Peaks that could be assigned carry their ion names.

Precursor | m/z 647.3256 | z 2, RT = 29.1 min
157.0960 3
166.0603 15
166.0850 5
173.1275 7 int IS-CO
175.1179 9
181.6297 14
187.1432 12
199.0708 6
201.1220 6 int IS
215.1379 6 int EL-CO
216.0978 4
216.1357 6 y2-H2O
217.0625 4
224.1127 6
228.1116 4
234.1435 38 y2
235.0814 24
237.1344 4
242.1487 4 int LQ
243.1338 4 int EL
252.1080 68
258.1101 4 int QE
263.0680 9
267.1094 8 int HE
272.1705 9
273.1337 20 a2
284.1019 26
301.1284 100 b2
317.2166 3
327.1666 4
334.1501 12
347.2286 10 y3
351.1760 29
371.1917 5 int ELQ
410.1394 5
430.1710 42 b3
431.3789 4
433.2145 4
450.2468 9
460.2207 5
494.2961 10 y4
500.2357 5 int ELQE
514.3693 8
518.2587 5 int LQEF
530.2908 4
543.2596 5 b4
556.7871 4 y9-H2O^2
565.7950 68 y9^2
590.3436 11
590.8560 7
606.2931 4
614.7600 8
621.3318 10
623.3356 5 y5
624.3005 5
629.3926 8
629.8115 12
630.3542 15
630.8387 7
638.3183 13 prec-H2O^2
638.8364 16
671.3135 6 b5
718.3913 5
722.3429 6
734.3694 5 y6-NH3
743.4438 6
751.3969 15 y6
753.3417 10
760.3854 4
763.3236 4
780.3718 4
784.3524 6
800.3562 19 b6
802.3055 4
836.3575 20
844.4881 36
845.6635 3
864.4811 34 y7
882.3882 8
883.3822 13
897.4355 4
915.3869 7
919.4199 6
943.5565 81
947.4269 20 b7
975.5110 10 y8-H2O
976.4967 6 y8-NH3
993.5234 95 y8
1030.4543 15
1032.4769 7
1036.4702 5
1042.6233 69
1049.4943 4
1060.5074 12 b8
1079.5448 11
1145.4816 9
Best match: YHELQEFISK, 99%
Modifications: none
Formula: C60H88N14O18
Mass error: -2.7 ppm
Intensity explained: 44%
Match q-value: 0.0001
Protein's organism: Saccharomyces cerevisiae
Apparently also in the isolation window: NHVVTNDLLLR, 2+, precursor 647.37. Ions: 175.1179: y1, 252.1080: b2, 351.1760: b3, 450.2468: b4, 514.3693: y4, 629.3926: y5, 743.4438: y6, 844.4881: y7, 943.5565: y8, 1042.6233: y9

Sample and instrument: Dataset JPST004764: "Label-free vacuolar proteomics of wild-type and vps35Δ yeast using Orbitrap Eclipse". The sample was obtained from Saccharomyces cerevisiae. The sample: strain: BY4741; material: isolated vacuoles; genotype: vps35 deletion; time: stationary phase. The peptides come from proteins digested with trypsin. The fragmentation method was HCD, and the measurements were made on Orbitrap Eclipse.